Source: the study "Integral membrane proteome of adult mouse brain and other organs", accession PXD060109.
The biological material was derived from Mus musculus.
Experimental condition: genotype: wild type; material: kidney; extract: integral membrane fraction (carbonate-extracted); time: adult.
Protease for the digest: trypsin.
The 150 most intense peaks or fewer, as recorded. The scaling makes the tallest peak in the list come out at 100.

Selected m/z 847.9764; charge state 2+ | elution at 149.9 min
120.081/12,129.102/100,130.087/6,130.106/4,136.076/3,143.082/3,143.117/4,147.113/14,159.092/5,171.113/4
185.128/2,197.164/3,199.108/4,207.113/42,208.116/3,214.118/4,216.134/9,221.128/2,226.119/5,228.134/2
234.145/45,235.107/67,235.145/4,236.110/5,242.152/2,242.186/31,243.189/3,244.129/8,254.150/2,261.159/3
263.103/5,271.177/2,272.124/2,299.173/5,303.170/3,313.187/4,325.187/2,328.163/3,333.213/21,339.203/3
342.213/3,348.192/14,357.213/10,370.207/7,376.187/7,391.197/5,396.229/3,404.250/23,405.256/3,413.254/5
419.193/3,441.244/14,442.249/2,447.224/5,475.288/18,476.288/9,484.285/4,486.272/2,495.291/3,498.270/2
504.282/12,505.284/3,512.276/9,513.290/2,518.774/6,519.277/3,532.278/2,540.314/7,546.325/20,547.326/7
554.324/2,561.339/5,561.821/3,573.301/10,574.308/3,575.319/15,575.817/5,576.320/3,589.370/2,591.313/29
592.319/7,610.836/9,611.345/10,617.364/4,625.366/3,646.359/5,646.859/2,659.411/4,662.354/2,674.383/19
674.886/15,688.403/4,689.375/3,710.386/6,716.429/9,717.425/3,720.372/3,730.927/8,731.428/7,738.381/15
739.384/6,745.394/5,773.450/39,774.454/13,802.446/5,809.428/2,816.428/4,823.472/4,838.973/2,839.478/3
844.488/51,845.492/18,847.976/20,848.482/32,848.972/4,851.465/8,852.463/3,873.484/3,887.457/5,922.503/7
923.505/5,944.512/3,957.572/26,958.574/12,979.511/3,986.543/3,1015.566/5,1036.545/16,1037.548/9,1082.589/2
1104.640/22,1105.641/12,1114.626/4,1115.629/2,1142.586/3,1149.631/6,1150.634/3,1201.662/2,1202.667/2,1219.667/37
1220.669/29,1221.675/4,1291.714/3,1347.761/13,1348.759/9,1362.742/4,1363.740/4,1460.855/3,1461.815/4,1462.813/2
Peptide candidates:
- SFLKDFLAGGIAAAVSK: 99%
Precursor error: -1.2 ppm | Explained intensity: 85% | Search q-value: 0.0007 | Protein match: ADP/ATP translocase 1 (Slc25a4, P48962) | Protein positions: 7-23 | Precursor neutral mass: 1693.938 Da
Peak labels:
ion	m/z
imm(F)	120.081
y1-H2O	129.102
y1-NH3	130.087
y1-H2O iso1	130.106
int. AA	143.082
int. GI-CO	143.117
y1	147.113
int. GI	171.113
int. LA	185.128
a2	207.113
a2 iso1	208.116
int. AAA	214.118
y2-H2O	216.134
int. GGI	228.134
y2	234.145
b2	235.107
y2 iso1	235.145
b2 iso1	236.110
int. LK	242.186
int. LK iso1	243.189
int. KD	244.129
int. FL	261.159
int. DF	263.103
int. LAGG	299.173
int. GIAA	313.187
y3	333.213
b3	348.192
int. LKD	357.213
int. DFL	376.187
int. KDF	391.197
y4	404.250
y4 iso1	405.256
int. DFLA	447.224
y5	475.288
y5 iso1	476.288
int. FLKD	504.282
int. FLKD iso1	505.284
b10²⁺	518.774
b10²⁺ iso1	519.277
y6	546.325
y6 iso1	547.326
b5-H2O	573.301
b5-H2O iso1	574.308
b11²⁺	575.319
b11²⁺ iso1	575.817
b11²⁺ iso2	576.320
b5	591.313
b5 iso1	592.319
b12²⁺	610.836
b13²⁺	646.359
b13²⁺ iso1	646.859
y7	659.411
y14²⁺	674.383
y14²⁺ iso1	674.886
a6	710.386
y8	716.429
b6-H2O	720.372
y15²⁺	730.927
y15²⁺ iso1	731.428
b6	738.381
b6 iso1	739.384
y9	773.450
y9 iso1	774.454
a7	823.472
precursor-H2O²⁺	838.973
precursor-H2O²⁺ iso1	839.478
y10	844.488
y10 iso1	845.492
precursor²⁺	847.976
precursor²⁺ iso1	848.482
b7	851.465
b7 iso1	852.463
b8	922.503
b8 iso1	923.505
y11	957.572
y11 iso1	958.574
b10	1036.545
b10 iso1	1037.548
y12	1104.640
y12 iso1	1105.641
b11	1149.631
b11 iso1	1150.634
y13-H2O	1201.662
b12-H2O	1202.667
y13	1219.667
y13 iso1	1220.669
y13 iso2	1221.675
b13	1291.714
y14	1347.761
y14 iso1	1348.759
b14	1362.742
b14 iso1	1363.740
y15	1460.855
b15	1461.815
b15 iso1	1462.813